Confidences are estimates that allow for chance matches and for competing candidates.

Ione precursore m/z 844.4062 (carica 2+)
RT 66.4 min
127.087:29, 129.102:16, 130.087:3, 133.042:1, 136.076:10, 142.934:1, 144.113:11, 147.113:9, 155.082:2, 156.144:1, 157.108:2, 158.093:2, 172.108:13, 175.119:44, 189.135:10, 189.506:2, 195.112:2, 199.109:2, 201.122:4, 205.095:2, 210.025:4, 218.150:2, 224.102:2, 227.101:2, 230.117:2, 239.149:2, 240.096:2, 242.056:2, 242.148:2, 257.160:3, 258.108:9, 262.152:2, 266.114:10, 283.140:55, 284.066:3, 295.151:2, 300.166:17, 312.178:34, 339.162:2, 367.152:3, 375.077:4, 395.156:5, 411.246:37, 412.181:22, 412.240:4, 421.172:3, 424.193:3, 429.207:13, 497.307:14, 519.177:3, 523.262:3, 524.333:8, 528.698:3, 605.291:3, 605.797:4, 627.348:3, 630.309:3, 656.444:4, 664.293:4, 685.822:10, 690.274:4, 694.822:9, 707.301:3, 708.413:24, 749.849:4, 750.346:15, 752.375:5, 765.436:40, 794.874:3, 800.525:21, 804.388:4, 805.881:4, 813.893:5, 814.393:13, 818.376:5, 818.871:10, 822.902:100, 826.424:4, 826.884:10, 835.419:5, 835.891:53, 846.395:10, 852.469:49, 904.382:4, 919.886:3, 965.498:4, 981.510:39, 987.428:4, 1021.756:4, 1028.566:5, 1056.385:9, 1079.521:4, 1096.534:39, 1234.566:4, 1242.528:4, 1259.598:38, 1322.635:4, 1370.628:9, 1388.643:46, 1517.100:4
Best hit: [+43.0058]-KQEYDESGPSIVHR
Est. probability: 0.98
Mods: carbamylation on the N-terminus | Molecular formula: C71H110N22O26 | Error: +1.0 ppm | Intensity explained: 64% | Bonds covered: 12 of 13 | Order taken from the database: P9-S10
What each peak is:
b2-NH3	283.140
p-NH3(2+)	835.891
y8	852.469
y12	1388.643
y1	175.119
y7	765.436
y10	1096.534
y9	981.510
y11	1259.598
y3	411.246
y2	312.178
int(GP-CO)	127.087
y6	708.413
b3-NH3	412.181
b2	300.166
y13-NH3(2+)	750.346
b1	172.108
b3	429.207
a1	144.113
y12-H2O(2+)	685.822
Imm-Y	136.076
int(QE)	258.108
y12-H2O	1370.628
y12(2+)	694.822
y4	524.333
b5-NH3	690.274
y13-H2O(2+)	749.849
int(SI)	201.122
y10-NH3	1079.521
y11(2+)	630.309
b5	707.301
int(QEY)	421.172
y2-NH3	295.151
y1-NH3	158.093
y1-H2O	157.108
int(QE-H2O)	240.096
int(GP)	155.082

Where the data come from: The sample is from Homo sapiens. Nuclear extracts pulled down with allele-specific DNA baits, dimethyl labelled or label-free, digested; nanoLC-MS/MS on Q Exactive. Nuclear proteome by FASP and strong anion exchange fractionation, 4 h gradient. Sample conditions: strain: LoVo. MS2 fragmentation method: HCD.